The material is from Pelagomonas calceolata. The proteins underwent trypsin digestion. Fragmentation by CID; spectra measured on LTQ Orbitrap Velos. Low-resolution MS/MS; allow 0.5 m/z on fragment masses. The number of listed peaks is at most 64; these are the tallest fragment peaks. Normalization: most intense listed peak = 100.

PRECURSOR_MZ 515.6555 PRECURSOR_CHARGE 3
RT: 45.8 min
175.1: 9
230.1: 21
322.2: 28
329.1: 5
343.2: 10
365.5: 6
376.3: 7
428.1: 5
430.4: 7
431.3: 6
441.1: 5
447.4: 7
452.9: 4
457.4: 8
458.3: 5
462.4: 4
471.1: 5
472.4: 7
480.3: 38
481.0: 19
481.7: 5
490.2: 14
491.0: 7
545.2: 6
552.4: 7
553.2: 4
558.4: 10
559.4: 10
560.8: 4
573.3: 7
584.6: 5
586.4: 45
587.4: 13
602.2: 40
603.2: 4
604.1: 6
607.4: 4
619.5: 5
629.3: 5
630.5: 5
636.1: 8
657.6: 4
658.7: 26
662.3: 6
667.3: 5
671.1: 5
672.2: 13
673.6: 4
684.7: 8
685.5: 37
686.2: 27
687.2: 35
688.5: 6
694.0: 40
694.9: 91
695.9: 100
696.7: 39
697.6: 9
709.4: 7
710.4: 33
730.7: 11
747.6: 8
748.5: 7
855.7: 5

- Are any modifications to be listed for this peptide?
  Yes (a TMT 6/10/11-plex tag on the N-terminus and a TMT 6/10/11-plex tag on K9).

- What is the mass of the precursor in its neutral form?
  Evaluating 3 × (m/z − 1.00728) gives 1543.945 Da.

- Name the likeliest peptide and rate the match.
  [TMT6plex]-LNEVLGASK[TMT6plex]R - very high, 99%

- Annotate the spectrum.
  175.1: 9 [y_1]
230.1: 21 [?]
322.2: 28 [?]
329.1: 5 [?]
343.2: 10 [b_1]
365.5: 6 [?]
376.3: 7 [?]
428.1: 5 [?]
430.4: 7 [?]
431.3: 6 [?]
441.1: 5 [?]
447.4: 7 [?]
452.9: 4 [?]
457.4: 8 [b_2]
458.3: 5 [?]
462.4: 4 [?]
471.1: 5 [?]
472.4: 7 [?]
480.3: 38 [y_7++]
481.0: 19 [?]
481.7: 5 [?]
490.2: 14 [?]
491.0: 7 [?]
545.2: 6 [?]
552.4: 7 [?]
553.2: 4 [?]
558.4: 10 [a_3]
559.4: 10 [?]
560.8: 4 [?]
573.3: 7 [?]
584.6: 5 [?]
586.4: 45 [b_3]
587.4: 13 [b_3 isotope]
602.2: 40 [y_9++]
603.2: 4 [?]
604.1: 6 [?]
607.4: 4 [?]
619.5: 5 [y_3]
629.3: 5 [?]
630.5: 5 [?]
636.1: 8 [?]
657.6: 4 [?]
658.7: 26 [?]
662.3: 6 [?]
667.3: 5 [?]
671.1: 5 [?]
672.2: 13 [?]
673.6: 4 [?]
684.7: 8 [?]
685.5: 37 [b_4]
686.2: 27 [b_9++]
687.2: 35 [?]
688.5: 6 [?]
694.0: 40 [?]
694.9: 91 [?]
695.9: 100 [?]
696.7: 39 [?]
697.6: 9 [?]
709.4: 7 [?]
710.4: 33 [?]
730.7: 11 [?]
747.6: 8 [y_5]
748.5: 7 [?]
855.7: 5 [b_6]

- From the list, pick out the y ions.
  y1, y3, y5, y7 and y9.

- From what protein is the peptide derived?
  Uncharacterized protein (PECAL_1P12670, A0A8J2S6S2), residues 141 to 150.

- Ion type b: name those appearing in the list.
  b1, b2, b3, b4, b6 and b9.

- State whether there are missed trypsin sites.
  1, after K9.